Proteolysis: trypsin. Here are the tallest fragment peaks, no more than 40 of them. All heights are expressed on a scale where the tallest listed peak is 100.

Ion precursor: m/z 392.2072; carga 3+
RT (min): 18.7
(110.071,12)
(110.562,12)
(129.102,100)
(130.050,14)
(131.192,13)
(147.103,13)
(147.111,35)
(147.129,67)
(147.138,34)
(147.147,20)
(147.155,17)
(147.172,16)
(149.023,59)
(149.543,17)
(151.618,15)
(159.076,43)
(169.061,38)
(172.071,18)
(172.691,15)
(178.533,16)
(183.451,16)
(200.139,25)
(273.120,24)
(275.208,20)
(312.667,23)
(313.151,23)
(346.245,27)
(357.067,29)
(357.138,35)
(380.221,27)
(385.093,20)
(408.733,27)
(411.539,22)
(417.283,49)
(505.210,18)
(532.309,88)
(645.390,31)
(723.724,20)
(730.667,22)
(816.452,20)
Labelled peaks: 129.102 y1-H2O | 147.111 y1 | 159.076 a2 | 169.061 b2-H2O | 273.120 int(TGN) | 275.208 y2 | 346.245 y3 | 380.221 y7^2 | 408.733 y8^2 | 417.283 y4 | 532.309 y5 | 645.390 y6 | 816.452 y8
Putative peptide: EGATGNIDAAKK
ID confidence: almost certain
Molecular formula: C48H83N15O19 | Monoisotopic mass: 1173.5990 Da | Error: +0.7 ppm | Intensity explained: 46% | Bond coverage: 8 of 11 | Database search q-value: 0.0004 | Measured neutral mass: 1173.600 Da